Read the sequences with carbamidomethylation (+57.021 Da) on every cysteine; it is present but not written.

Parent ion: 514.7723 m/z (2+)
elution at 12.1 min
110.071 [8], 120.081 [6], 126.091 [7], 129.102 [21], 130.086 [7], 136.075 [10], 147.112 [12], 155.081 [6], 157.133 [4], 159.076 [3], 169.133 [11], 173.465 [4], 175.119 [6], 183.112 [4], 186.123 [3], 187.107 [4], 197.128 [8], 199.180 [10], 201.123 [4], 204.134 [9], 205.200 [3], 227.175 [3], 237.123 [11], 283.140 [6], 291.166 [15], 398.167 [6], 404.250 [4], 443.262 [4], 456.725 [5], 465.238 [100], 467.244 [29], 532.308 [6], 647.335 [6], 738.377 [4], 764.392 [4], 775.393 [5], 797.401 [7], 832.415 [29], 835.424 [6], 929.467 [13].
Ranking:
#1 VPGQDQISGK [near certain]
Modified residues: none
Monoisotopic mass: 1027.5298 Da
Error: +0.2 ppm
Bond coverage: 9 of 9
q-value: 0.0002
Order not fixed by the main ion series: none
Interpreted peaks:
  465.238 y9++
  832.415 y8+
  129.102 y1-H2O+
  291.166 y3+
  929.467 y9+
  147.112 y1+
  169.133 a2+
  204.134 y2+
  197.128 b2+
  130.086 y1-NH3+
  398.167 int(PGQD)
  155.081 int(PG)
  647.335 y6+
  283.140 int(PGQ)
  532.308 y5+
  456.725 y9-NH3++
  775.393 y7+
  738.377 b7+
  201.123 int(IS)
  404.250 y4+
  183.112 int(IS-H2O)
  187.107 y2-NH3+
  186.123 y2-H2O+

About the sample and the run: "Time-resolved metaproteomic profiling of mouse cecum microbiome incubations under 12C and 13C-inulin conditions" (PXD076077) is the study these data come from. Digestion protease: trypsin. Instrument: Orbitrap Fusion; fragmentation: HCD.